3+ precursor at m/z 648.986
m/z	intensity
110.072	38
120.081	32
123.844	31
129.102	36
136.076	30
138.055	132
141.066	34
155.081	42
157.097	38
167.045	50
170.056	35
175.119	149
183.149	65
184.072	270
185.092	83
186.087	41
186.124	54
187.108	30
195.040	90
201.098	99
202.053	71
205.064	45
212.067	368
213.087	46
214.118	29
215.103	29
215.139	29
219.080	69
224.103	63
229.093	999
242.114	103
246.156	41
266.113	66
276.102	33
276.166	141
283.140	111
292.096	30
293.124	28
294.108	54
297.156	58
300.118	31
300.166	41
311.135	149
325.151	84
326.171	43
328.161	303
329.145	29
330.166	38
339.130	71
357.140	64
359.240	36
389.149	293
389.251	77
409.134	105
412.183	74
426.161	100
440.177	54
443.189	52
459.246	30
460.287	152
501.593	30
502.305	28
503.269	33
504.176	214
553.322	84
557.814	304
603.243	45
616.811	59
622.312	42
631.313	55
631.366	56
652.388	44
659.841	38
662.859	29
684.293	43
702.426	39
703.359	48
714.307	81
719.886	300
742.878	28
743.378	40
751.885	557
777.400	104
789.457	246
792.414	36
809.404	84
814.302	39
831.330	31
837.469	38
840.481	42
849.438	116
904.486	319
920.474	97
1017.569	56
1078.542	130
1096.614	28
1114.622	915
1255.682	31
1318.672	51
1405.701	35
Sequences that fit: {"NNVDPSGM(+15.99)PLDSK(+114.04)AITR": "near certain, 99%"}
Modified residues: oxidation on M8 and a diglycine remnant of ubiquitin on K13 | Bond coverage: 15 of 16 | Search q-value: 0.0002 | From protein: Uncharacterized protein (A0A0F7SN60) | Taxon: Phaffia rhodozyma | Measured neutral mass: 1943.936 Da | Order not shown by the fragments: none
Peak labels: 175.119 is y1; 276.166 is y2; 389.251 is y3; 460.287 is y4; 702.426 is y5; 789.457 is y6; 904.486 is y7; 1017.569 is y8; 1114.622 is y9; 557.814 is y9(2+); 1318.672 is y11; 659.841 is y11(2+); 1405.701 is y12; 703.359 is y12(2+); 751.885 is y13(2+); 809.404 is y14(2+); 229.093 is b2; 328.161 is b3; 443.189 is b4; 684.293 is b7; 831.330 is b8; 186.124 is y3-H2O(2+); 1096.614 is y9-H2O; 719.886 is y13-CH4SO(2+); 742.878 is y13-H2O(2+); 743.378 is y13-NH3(2+); 777.400 is y14-CH4SO(2+); 212.067 is b2-NH3; 311.135 is b3-NH3; 426.161 is b4-NH3; 814.302 is b8-NH3; 201.098 is a2; 300.166 is a3; 157.097 is int. PS-CO; 185.092 is int. PS; 187.108 is int. VD-CO; 205.064 is int. GM(+15.99); 213.087 is int. DP; 214.118 is int. NV; 215.103 is int. VD; 215.139 is int. IT; 224.103 is int. PSG-H2O; 242.114 is int. PSG; 292.096 is int. SGM(+15.99); 300.118 is int. DPS; 326.171 is int. PLD; 329.145 is int. NVD; 357.140 is int. DPSG; 389.149 is int. PSGM(+15.99)

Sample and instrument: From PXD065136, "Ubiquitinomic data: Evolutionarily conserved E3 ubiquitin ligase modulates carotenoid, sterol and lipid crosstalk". Sample source (organism): Phaffia rhodozyma. The sample: strain: CBS 6938; genotype: wild type; material: cells; time: 12 h culture; extract: K-ε-GG ubiquitin remnant peptide enrichment. Digestion protease: trypsin. Fragment spectra were generated by HCD and measured on Q Exactive HF-X.